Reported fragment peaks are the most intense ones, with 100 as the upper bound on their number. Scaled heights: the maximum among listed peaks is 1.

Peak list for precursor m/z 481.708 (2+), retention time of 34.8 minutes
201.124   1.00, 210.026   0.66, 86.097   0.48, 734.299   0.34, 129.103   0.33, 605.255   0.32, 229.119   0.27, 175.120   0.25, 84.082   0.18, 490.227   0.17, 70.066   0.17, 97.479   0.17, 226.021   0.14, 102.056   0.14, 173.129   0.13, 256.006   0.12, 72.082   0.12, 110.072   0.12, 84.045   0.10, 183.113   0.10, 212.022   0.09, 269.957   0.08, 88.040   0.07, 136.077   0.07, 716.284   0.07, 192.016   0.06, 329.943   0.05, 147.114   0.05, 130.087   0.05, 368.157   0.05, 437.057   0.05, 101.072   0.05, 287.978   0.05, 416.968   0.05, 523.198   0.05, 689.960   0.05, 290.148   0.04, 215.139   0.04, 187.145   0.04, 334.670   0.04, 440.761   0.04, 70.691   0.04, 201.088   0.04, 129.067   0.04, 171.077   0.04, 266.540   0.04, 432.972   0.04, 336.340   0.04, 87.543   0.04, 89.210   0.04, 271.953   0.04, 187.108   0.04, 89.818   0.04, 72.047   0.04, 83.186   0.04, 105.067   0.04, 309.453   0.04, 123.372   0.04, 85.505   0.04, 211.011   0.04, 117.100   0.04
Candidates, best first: {"DLEDAEDR": "secure, 99%"}
Theoretical neutral mass: 961.3989 Da
Share of listed intensity explained: 45%
Bonds covered: 5 of 7
Residues the ladder does not order: D1-L2, A5-E6
Marked peaks: a2 at 201.124 | imm. L/I at 86.097 | y6 at 734.299 | y5 at 605.255 | b2 at 229.119 | y1 at 175.120 | y4 at 490.227 | imm. E at 102.056 | imm. E-H2O at 84.045 | a1 at 88.040 | y6-H2O at 716.284 | y2 at 290.148 | int(AE) at 201.088

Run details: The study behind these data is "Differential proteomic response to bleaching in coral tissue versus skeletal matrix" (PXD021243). Conditions of this sample: organism: Montipora capitata; material: skeletal matrix; treatment: non-bleached. Protease for the digest: trypsin. The spectra come from Q Exactive, and fragmentation was by HCD.